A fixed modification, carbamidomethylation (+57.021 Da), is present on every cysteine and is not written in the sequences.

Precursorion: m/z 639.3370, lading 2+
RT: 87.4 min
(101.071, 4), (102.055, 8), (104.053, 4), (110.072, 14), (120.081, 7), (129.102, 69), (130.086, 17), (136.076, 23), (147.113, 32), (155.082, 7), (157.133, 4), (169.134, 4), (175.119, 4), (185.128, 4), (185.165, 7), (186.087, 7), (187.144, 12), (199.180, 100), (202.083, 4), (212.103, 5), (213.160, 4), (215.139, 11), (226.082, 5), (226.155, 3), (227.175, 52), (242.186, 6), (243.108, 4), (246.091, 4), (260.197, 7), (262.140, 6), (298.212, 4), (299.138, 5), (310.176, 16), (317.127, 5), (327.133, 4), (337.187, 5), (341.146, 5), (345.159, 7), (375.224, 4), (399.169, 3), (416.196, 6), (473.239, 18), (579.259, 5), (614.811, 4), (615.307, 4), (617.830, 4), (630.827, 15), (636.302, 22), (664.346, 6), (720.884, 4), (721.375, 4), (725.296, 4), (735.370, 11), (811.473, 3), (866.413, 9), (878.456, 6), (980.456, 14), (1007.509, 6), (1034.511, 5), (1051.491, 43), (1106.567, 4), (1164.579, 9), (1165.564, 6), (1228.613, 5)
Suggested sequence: ILANMVYYYK (confidence 0.90)
Elemental formula: C62H92N12O15S
Precursor mass error: +5.4 ppm
Share of listed intensity explained: 69%
Backbone bonds with an ion: 9 of 9
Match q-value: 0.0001
Source protein: Proteasome subunit beta (NEMVEDRAFT_v1g173323, A7SQV3)
Protein positions: 156-165
Taxon: Nematostella vectensis
Marked peaks:
* 199.180 = a2
* 129.102 = y1-H2O
* 227.175 = b2
* 1051.491 = y8
* 147.113 = y1
* 136.076 = Y immonium
* 636.302 = y4
* 473.239 = y3
* 130.086 = y1-NH3
* 310.176 = y2
* 980.456 = y7
* 735.370 = y5
* 866.413 = y6
* 1164.579 = y9
* 186.087 = int AN
* 345.159 = int NMV
* 416.196 = int ANMV
* 299.138 = int YY-CO
* 317.127 = int ANM
* 327.133 = int YY
* 298.212 = b3
* 157.133 = int LA-CO
* 185.128 = int LA
* 104.053 = M immonium
* 246.091 = int NM

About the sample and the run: The analysed material came from Nematostella vectensis. Proteins were digested with trypsin. Run on Q Exactive, fragmented with HCD.